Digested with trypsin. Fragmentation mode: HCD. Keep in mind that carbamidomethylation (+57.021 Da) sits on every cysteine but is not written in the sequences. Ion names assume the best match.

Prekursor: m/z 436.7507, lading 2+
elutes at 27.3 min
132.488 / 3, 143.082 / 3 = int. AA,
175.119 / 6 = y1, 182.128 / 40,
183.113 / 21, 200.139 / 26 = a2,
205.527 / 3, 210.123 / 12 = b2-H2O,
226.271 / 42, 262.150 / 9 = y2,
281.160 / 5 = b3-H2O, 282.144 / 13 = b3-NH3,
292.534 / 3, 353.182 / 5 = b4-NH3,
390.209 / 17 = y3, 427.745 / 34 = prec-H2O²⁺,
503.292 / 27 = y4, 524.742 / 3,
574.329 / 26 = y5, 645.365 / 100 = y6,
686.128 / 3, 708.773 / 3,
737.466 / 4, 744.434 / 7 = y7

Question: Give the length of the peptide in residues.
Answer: A total of 8 residues.

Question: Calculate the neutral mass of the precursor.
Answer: 871.487 Da [(m/z − 1.00728) × 2].

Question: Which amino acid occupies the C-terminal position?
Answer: Arginine, R.

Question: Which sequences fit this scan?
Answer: {"QVAALQSR": "firm"}